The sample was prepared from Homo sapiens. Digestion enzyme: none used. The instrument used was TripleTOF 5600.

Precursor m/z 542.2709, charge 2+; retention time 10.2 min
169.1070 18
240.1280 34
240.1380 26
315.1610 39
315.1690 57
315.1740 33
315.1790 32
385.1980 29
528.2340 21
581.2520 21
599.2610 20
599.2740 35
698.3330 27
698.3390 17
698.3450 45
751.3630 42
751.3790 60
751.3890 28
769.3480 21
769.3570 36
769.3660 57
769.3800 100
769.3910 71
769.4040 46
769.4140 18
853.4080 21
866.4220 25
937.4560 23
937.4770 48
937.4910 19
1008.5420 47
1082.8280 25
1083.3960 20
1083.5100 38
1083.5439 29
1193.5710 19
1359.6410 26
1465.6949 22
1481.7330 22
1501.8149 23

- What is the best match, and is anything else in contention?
  * TPGGSGAAVAPAAG | 0.99

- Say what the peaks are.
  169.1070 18 unknown
240.1280 34 unknown
240.1380 26 int(APA)
315.1610 39 unknown
315.1690 57 y4+
315.1740 33 unknown
315.1790 32 unknown
385.1980 29 unknown
528.2340 21 b7+
581.2520 21 b8-H2O+
599.2610 20 unknown
599.2740 35 b8+
698.3330 27 unknown
698.3390 17 unknown
698.3450 45 b9+
751.3630 42 unknown
751.3790 60 b10-H2O+
751.3890 28 unknown
769.3480 21 unknown
769.3570 36 unknown
769.3660 57 unknown
769.3800 100 b10+
769.3910 71 unknown
769.4040 46 unknown
769.4140 18 unknown
853.4080 21 unknown
866.4220 25 b11+
937.4560 23 unknown
937.4770 48 b12+
937.4910 19 unknown
1008.5420 47 b13+
1082.8280 25 unknown
1083.3960 20 unknown
1083.5100 38 unknown
1083.5439 29 prec+
1193.5710 19 unknown
1359.6410 26 unknown
1465.6949 22 unknown
1481.7330 22 unknown
1501.8149 23 unknown

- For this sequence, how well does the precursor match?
  -7.7 ppm, based on a calculated m/z of 542.2751.

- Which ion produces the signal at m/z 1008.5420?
  m/z 1008.5420 is identified as b13+, representing the first 13 residues (TPGGSGAAVAPAA), charge 1+.

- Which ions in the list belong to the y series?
  y4.

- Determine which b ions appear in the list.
  b7, b8, b9, b10, b11, b12 and b13.